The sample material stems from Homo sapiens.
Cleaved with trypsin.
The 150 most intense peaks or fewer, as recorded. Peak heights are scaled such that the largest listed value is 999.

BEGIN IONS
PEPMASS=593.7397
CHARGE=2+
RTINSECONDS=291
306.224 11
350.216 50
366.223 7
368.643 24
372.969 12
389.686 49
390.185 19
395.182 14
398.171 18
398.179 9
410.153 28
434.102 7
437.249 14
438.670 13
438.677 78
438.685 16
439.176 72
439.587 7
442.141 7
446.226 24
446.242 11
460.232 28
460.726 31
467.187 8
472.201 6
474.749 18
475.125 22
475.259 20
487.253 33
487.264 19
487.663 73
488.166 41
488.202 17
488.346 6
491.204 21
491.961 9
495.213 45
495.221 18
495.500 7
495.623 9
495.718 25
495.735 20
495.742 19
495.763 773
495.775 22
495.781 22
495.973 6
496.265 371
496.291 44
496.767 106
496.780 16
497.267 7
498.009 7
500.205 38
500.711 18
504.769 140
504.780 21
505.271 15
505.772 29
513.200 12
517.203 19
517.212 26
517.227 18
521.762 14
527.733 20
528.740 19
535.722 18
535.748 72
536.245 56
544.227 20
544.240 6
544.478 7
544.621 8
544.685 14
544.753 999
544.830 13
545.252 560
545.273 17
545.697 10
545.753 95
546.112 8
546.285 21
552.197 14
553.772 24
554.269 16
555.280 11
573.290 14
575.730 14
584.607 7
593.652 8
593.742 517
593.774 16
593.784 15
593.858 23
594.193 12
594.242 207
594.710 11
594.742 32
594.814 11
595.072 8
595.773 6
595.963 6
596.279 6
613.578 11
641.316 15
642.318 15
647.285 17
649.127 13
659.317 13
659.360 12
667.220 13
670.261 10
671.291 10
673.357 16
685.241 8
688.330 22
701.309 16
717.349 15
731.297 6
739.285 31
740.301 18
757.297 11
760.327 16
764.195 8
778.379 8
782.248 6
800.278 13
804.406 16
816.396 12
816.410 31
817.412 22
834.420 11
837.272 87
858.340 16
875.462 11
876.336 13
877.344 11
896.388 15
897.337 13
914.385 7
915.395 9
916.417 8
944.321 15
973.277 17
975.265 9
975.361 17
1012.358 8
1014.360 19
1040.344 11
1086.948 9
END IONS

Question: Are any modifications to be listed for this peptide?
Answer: Yes: phosphorylation on S4 and phosphorylation on S6.

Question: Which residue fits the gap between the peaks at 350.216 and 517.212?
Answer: Measured gap 166.996 versus residue mass 166.998: a match to serine (S) with phosphorylation.

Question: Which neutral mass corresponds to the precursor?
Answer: 1185.465 Da; that is (m/z − 1.00728) times 2.

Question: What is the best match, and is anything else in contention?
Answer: VLHS[Phospho]GS[Phospho]RDR
Assignment confidence: confident, 99%

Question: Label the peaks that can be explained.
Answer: 350.22 b3, 438.68 y7-H3PO4^2, 439.18 y7-H3PO4^2+i, 446.24 y3, 487.66 y7^2, 488.17 y7^2+i, 495.22 y8-H3PO4^2, 517.21 b4, 544.75 prec-H3PO4^2, 545.25 prec-H3PO4^2+i, 545.75 prec-H3PO4^2+2i, 593.74 prec^2, 670.26 y5, 739.29 y6-H3PO4, 837.27 y6, 876.34 y7-H3PO4, 877.34 y7-H3PO4+i, 897.34 b7, 914.39 b8-H3PO4, 1012.36 b8

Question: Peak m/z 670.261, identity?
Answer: At m/z 670.261 the ion is y5, which denotes the last 5 residues (GSRDR), charge 1+.

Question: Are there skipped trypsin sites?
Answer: 1: after R7.

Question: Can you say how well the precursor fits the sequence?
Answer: With a calculated m/z of 593.7419, the error comes to -3.8 ppm.

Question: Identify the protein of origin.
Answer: Zinc finger CCCH domain-containing protein 13 (ZC3H13, Q5T200), residues 1227 to 1235.